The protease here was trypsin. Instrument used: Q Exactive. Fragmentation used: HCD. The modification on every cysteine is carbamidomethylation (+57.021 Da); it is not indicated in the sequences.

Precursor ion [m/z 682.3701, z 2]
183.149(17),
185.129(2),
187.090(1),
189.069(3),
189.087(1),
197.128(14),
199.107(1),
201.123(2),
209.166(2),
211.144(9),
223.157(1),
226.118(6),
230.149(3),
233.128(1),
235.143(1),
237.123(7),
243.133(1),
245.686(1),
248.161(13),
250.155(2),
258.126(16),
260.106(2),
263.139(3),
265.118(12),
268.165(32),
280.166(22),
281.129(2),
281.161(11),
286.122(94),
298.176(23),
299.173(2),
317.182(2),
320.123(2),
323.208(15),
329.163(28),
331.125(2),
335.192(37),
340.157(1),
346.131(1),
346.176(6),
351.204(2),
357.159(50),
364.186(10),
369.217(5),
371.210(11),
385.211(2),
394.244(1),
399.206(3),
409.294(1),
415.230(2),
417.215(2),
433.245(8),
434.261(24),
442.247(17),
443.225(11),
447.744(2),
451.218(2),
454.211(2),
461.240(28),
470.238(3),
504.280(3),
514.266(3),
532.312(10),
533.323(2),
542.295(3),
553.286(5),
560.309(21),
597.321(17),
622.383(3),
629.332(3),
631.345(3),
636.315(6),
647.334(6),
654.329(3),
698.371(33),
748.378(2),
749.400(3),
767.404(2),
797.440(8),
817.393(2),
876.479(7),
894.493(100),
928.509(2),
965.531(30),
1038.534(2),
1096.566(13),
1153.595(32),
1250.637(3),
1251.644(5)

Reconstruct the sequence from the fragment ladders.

Precursor neutral mass is 1362.726 Da (m/z 682.3701, charge state 2+).

Stepping through the y ions from the C-terminus, beginning from water plus a proton (19.018):
y2 248.161: +229.143 = possibly K + T
y3 335.192: +87.031 = S
y4 434.261: +99.069 = V
y5 597.321: +163.060 = Y
y6 698.371: +101.050 = T
y7 797.440: +99.069 = V
y8 894.493: +97.053 = P
y9 965.531: +71.038 = A
y10 1096.566: +131.035 = M
y11 1153.595: +57.029 = G
y12 1250.637: +97.042 = P
Remaining mass between the last y ion and MH+: 113.10 = L/I

b ions: N-terminus first, starting mass one proton (1.007):
b2 211.144: +210.137 = possibly L/I + P
b3 268.165: +57.021 = G
b4 399.206: +131.041 = M
b5 470.238: +71.032 = A
b? 767.404: +297.166 = a stretch of undetermined residues

That gives LPGMAPVTYVS[229.143]; these steps do not settle the rest. Each L may be isoleucine.

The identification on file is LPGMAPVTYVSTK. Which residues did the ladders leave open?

Gap 229.143 -> TK (229.143)
Calculated mass 1362.722 Da; observed 1362.726 Da.

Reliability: 99%
Fragment annotation: 183.149 is a2, 189.069 is internal-GM, 189.087 is internal-ST, 197.128 is internal-PV, 201.123 is internal-VT, 211.144 is b2, 230.149 is y2-18, 235.143 is internal-YV-28, 237.123 is internal-TY-28, 248.161 is y2, 250.155 is b3-18, 260.106 is internal-GMA, 263.139 is internal-YV, 265.118 is internal-TY, 268.165 is b3, 280.166 is internal-PVT-18, 286.122 is internal-PGM, 298.176 is internal-PVT, 317.182 is y3-18, 335.192 is y3, 346.176 is internal-VTY-18, 357.159 is internal-PGMA, 364.186 is internal-VTY, 371.210 is a4, 399.206 is b4, 434.261 is y4, 442.247 is a5, 451.218 is internal-TYVS, 454.211 is internal-PGMAP, 461.240 is internal-PVTY, 470.238 is b5, 560.309 is internal-PVTYV, 597.321 is y5, 647.334 is internal-PVTYVS, 698.371 is y6, 749.400 is b8-18, 767.404 is b8, 797.440 is y7, 876.479 is y8-18, 894.493 is y8, 965.531 is y9, 1096.566 is y10, 1153.595 is y11, 1250.637 is y12